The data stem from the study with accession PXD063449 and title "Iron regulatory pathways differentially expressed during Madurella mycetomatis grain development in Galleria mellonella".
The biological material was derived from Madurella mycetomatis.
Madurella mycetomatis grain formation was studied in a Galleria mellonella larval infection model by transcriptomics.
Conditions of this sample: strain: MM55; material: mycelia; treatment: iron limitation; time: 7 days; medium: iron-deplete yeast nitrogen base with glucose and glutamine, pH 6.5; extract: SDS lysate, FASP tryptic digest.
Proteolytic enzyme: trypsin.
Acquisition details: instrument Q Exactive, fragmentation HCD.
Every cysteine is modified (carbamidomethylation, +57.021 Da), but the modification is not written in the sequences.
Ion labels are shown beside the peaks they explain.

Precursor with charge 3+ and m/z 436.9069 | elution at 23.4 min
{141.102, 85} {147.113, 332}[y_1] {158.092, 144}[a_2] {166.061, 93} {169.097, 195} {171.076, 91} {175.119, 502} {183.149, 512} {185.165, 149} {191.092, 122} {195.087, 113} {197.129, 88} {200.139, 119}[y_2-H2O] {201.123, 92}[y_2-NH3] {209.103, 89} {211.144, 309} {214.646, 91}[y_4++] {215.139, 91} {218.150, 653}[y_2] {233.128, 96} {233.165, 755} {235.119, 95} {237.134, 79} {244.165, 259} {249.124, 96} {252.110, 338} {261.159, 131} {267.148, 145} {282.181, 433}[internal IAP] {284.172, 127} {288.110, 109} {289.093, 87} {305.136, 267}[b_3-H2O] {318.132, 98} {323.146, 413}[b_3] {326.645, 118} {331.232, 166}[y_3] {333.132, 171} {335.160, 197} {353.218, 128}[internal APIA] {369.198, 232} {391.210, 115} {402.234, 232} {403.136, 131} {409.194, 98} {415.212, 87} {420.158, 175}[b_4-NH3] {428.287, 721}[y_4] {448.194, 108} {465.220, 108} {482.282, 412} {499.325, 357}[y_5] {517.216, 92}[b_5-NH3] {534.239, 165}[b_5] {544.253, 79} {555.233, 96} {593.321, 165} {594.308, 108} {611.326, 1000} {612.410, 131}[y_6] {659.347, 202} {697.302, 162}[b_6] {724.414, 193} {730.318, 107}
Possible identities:
1) NAHNPYIAPIAK: almost certain
Calculated mass: 1307.6986 Da
Precursor error: +0.2 ppm
Explained intensity: 34%
From protein: NADPH--cytochrome P450 reductase (cprA, A0A175W4I6)
Protein's organism: Madurella mycetomatis
Measured neutral mass: 1307.699 Da
Termini: one end was not made by the enzyme
Order taken from the database: N1-H3, N4-P5